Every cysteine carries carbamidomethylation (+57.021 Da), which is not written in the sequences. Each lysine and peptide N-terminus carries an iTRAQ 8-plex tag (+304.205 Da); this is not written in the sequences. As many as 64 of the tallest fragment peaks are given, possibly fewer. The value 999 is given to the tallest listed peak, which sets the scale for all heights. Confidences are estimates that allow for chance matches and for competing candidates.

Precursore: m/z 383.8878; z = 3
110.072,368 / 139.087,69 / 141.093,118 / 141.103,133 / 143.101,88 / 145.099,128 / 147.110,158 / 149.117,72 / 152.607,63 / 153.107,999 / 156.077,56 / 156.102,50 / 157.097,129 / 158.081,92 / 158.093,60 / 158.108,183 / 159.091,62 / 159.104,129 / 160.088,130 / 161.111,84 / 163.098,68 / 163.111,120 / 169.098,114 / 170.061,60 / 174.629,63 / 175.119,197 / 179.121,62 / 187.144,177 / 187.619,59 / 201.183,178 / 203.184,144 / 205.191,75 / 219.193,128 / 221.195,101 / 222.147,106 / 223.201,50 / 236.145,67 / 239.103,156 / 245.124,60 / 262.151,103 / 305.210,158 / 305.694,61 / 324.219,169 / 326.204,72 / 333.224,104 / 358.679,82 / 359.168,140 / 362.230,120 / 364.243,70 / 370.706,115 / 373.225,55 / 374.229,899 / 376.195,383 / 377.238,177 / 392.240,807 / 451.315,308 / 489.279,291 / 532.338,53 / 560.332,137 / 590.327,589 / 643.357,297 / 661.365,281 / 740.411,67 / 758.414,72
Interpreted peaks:
175.119 y(1) +R
262.151 y(2) +S
376.195 y(3) +N
489.279 y(4) +L
590.327 y(5) +T
661.365 y(6) +A
758.414 y(7) +P
560.332 b(3) +SPA
158.093 y(1)-17
245.124 y(2)-17
359.168 y(3)-17
643.357 y(6)-18
740.411 y(7)-18
370.706 y(7)-18(2+)
532.338 a(3)
Matches: {"SPATLNSR": "99%"}
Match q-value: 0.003 | Source protein: Trypsin (P00761) | Location: 100-107 | Measured neutral mass: 1148.642 Da | Order taken from the database: none

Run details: Sampled organism(s): Penaeus vannamei. Sample conditions: material: hepatopancreas; treatment: white spot syndrome virus infection; time: 12 h post infection. Cleaved with trypsin. Instrument for these spectra: Q Exactive HF.